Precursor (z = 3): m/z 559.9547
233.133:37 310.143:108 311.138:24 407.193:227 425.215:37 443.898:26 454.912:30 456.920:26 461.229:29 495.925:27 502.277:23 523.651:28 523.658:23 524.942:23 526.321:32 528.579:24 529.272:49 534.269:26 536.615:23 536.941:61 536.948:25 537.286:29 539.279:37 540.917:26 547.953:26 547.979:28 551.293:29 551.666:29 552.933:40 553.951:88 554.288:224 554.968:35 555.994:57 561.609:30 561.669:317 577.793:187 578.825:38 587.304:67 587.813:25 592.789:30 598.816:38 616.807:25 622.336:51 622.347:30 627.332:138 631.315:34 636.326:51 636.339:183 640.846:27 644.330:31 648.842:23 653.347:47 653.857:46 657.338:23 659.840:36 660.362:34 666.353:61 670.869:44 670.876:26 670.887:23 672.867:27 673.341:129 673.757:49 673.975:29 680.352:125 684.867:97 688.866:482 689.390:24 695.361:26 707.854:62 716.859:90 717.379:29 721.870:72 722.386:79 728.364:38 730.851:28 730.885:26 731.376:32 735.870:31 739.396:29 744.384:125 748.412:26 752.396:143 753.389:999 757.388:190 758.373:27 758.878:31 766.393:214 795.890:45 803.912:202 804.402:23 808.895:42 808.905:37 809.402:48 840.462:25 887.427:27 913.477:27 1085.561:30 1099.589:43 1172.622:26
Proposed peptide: ATEARPTTEKSVPYQ [0.99]
PTMs: none | Formula: C72H116N20O26 | Monoisotopic mass: 1676.8370 Da | Cleavages seen: 9 of 14 | Source protein: Sarcosine dehydrogenase, mitochondrial (Sardh, Q99LB7) | Protein positions: 29-43 | Precursor neutral mass: 1676.842 Da
Peak labels:
* 310.143 = y2
* 407.193 = y3
* 529.272 = b5
* 534.269 = b10-H2O++
* 553.951 = precursor-H2O+++
* 554.288 = precursor-NH3+++
* 577.793 = b11-H2O++
* 627.332 = b12-H2O++
* 636.339 = b12++
* 644.330 = y11-H2O++
* 653.347 = y11++
* 680.352 = y12-NH3++
* 684.867 = b13++
* 688.866 = y12++
* 744.384 = y13-H2O++
* 753.389 = y13++
* 757.388 = b14-H2O++
* 766.393 = b14++
* 803.912 = y14++
* 1085.561 = b10

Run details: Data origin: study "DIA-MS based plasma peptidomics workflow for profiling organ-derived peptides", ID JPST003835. This sample is of Mus musculus origin. Sample details: material: liver; extract: endogenous peptide extract. Digestion: none; peptides measured without protease treatment. MS instrument: timsTOF HT.